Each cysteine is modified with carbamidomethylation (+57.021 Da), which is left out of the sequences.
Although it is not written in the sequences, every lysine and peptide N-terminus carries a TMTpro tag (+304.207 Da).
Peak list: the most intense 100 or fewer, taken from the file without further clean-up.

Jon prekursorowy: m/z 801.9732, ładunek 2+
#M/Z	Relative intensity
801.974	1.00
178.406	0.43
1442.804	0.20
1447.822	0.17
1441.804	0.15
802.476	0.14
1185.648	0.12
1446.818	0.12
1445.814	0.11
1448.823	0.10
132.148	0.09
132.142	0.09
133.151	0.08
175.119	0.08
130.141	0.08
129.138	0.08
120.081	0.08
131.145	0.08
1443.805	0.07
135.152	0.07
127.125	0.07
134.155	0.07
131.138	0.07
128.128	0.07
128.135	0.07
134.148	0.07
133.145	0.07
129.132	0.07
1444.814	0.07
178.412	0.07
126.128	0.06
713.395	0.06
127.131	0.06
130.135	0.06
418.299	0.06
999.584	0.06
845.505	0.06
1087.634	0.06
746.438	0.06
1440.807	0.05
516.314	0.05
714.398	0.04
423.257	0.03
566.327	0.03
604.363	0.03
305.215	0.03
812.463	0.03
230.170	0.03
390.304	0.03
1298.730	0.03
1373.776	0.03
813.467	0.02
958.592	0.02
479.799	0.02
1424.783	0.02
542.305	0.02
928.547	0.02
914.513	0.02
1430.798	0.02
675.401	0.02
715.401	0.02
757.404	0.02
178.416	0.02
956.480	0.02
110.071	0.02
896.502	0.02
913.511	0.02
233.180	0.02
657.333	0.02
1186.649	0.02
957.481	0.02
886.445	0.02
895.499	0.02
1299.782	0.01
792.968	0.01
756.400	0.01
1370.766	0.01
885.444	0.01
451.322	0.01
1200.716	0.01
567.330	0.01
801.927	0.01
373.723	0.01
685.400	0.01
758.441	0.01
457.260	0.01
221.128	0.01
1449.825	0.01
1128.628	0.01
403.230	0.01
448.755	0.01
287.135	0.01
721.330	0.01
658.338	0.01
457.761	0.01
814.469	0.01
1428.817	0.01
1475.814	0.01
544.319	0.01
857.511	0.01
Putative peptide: LGEAAVLEIVER
Probability correct: 99%
Alternatives: none in contention
Mods: only the fixed ones; Calculated monoisotopic mass: 1601.9313 Da; Explained intensity: 57%; Bonds covered: 11 of 11; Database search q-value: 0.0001; Protein match: Acid sphingomyelinase-like phosphodiesterase 3b (SMPDL3B, Q92485); Observed mass: 1601.932 Da; Stretches of unproven order: none
Ions assigned: 126.128 [reporter], 127.125 [reporter], 127.131 [reporter], 128.128 [reporter], 128.135 [reporter], 129.132 [reporter], 129.138 [reporter], 130.135 [reporter], 130.141 [reporter], 131.138 [reporter], 131.145 [reporter], 132.142 [reporter], 132.148 [reporter], 133.145 [reporter], 133.151 [reporter], 134.148 [reporter], 134.155 [reporter], 135.152 [reporter], 175.119 [y1], 287.135 [y2-NH3], 305.215 [cleaved tag], 390.304 [a1], 403.230 [y3], 418.299 [b1], 516.314 [y4], 604.363 [b3], 675.401 [b4], 746.438 [b5], 758.441 [y6], 792.968 [precursor-H2O 2+], 801.974 [precursor 2+], 802.476 [precursor 2+ 13C], 845.505 [b6], 857.511 [y7], 928.547 [y8], 958.592 [b7], 999.584 [y9], 1087.634 [b8], 1128.628 [y10], 1185.648 [y11], 1186.649 [y11 13C], 1200.716 [b9], 1299.782 [b10], 1428.817 [b11]

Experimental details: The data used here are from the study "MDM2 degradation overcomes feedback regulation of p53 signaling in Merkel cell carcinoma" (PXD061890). Sample from Homo sapiens. Protease for the digest: trypsin. The spectra come from Orbitrap Fusion Lumos, and fragmentation was by HCD.